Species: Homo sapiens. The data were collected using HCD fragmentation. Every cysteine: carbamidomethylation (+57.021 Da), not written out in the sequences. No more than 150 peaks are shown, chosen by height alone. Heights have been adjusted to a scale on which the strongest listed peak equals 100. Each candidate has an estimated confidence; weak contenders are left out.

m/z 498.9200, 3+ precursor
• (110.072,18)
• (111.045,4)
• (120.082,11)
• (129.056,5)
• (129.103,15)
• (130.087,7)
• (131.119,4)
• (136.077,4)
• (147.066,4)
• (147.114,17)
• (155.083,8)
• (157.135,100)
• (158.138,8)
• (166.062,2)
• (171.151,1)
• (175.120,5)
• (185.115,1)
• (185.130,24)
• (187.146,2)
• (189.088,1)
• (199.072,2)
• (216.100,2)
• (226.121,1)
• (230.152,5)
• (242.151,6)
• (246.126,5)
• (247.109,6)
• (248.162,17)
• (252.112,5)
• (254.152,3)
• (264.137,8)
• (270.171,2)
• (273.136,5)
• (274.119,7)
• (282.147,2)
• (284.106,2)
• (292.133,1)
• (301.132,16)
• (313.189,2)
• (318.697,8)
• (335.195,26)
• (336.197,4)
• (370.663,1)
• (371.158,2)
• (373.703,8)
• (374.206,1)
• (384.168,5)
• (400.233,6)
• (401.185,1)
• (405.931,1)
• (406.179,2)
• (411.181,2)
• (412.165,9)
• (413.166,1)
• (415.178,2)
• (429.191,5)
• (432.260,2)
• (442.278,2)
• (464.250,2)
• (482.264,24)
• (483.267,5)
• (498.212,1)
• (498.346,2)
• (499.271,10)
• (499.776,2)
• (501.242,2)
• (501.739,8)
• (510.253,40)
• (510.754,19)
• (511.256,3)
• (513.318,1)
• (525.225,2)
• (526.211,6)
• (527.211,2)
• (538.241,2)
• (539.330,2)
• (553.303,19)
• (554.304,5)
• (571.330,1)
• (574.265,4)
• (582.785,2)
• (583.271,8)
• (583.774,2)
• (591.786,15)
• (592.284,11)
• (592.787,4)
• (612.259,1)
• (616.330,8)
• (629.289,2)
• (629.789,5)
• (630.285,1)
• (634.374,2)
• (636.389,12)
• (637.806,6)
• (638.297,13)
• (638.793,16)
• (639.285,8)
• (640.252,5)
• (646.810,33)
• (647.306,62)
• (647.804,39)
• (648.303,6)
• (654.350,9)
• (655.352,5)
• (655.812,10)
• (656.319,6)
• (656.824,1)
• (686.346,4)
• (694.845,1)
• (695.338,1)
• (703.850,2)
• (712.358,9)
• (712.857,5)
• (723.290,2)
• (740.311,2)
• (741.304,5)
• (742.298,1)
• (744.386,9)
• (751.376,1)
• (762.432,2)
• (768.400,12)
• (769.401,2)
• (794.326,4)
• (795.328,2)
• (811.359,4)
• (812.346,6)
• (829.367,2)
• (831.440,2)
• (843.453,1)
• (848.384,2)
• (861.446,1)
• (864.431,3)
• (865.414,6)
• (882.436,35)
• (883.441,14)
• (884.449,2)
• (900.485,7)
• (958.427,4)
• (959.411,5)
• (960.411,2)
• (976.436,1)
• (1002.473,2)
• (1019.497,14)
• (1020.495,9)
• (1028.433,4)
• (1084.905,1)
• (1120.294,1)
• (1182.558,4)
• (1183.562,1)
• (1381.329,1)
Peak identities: 157.135: a_2, 647.306: y_11-NH3²⁺, 510.253: y_9²⁺, 647.804: y_11-NH3²⁺ iso1, 882.436: y_8, 646.810: y_11-H2O²⁺, 335.195: y_3, 482.264: y_4, 185.130: b_2, 510.754: y_9²⁺ iso1, 553.303: y_5, 110.072: immonium H, 248.162: y_2, 147.114: y_1, 301.132: int. YH, 591.786: y_10²⁺, 129.103: y_1-H2O, 883.441: y_8 iso1, 1019.497: y_9, 768.400: y_7, 592.284: y_10²⁺ iso1, 120.082: immonium F, 655.812: y_11²⁺, 654.350: y_6, 1020.495: y_9 iso1, 712.358: y_12²⁺, 158.138: a_2 iso1, 501.739: y_9-NH3²⁺, 583.271: y_10-NH3²⁺, 264.137: int. QY-CO, 130.087: y_1-NH3, 648.303: y_11-NH3²⁺ iso2, 242.151: int. LQ, 656.319: y_11²⁺ iso1, 865.414: y_8-NH3, 712.857: y_12²⁺ iso1, 429.191: int. QYH, 483.267: y_4 iso1, 655.352: y_6 iso1, 554.304: y_5 iso1, 252.112: int. HN, 273.136: int. YH-CO, 230.152: y_2-H2O, 592.787: y_10²⁺ iso2, 1182.558: y_10, 336.197: y_3 iso1, 136.077: immonium Y, 864.431: y_8-H2O, 511.256: y_9²⁺ iso2, 464.250: y_4-H2O, 216.100: int. NT, 582.785: y_10-H2O²⁺, 501.242: y_9-H2O²⁺, 884.449: y_8 iso2, 583.774: y_10-NH3²⁺ iso1, 313.189: b_3, 703.850: y_12-NH3²⁺, 769.401: y_7 iso1, 1002.473: y_9-NH3, 415.178: int. YHN, 292.133: int. QY, 189.088: int. ST, 1183.562: y_10 iso1, 656.824: y_11²⁺ iso2
Proposed peptide: ALQYHNNTAFSTK
Certainty: near certain
Alternatives: none
Formula: C66H99N19O21
Monoisotopic mass: 1493.7263 Da
Precursor mass error: +7.9 ppm
Matched intensity: 71%
Measured neutral mass: 1493.738 Da
Stretches of unproven order: none